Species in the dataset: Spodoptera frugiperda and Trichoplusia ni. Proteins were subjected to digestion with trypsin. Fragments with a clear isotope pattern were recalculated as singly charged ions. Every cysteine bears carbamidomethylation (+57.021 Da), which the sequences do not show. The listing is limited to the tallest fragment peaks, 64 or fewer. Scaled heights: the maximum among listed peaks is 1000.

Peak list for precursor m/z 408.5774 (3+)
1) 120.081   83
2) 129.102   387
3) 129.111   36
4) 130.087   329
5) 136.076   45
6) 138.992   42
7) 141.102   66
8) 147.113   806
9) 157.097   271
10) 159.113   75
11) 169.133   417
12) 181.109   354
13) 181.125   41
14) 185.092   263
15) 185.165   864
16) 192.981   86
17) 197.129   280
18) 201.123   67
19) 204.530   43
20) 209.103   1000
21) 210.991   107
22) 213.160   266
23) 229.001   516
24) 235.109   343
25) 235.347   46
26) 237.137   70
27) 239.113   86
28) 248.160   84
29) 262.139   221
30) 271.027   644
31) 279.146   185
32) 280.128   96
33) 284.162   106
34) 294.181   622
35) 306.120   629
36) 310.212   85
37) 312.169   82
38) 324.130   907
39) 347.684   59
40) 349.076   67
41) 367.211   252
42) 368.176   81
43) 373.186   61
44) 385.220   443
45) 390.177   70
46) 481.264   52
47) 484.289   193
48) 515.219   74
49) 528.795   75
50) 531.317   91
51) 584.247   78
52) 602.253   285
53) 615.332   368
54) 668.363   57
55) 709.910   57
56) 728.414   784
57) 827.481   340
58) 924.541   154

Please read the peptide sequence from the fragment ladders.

At charge 3+, a precursor m/z of 408.5774 gives a neutral mass of 1222.710 Da.

y series read C-terminus first; origin at water plus a proton (19.018):
y1 147.113: +128.095 = K
y2 248.160: +101.047 = T
y3 385.220: +137.060 = H
y4 484.289: +99.069 = V
y5 615.332: +131.043 = M
y6 728.414: +113.082 = L/I
y7 827.481: +99.067 = V
y8 924.541: +97.060 = P
Remaining mass between the last y ion and MH+: 299.18 = a gap that may be L/I + W (this step gives no order)

Combined: [gap 299.18]PVLMVHTK. These steps give only the mass of each gap. Leu and Ile weigh the same, so both are written L.

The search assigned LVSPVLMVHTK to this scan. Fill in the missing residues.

LVS weighs 299.185, for the gap of 299.18.
Its calculated mass is 1222.711 Da, and the precursor gives 1222.710.

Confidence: confident, 99%
Fragment annotation:
- 147.113: y1
- 248.160: y2
- 385.220: y3
- 484.289: y4
- 615.332: y5
- 728.414: y6
- 827.481: y7
- 924.541: y8
- 213.160: b2
- 129.102: y1-H2O
- 130.087: y1-NH3
- 367.211: y3-H2O
- 185.165: a2
- 284.162: int VSP
- 310.212: int PVL
- 368.176: int MVH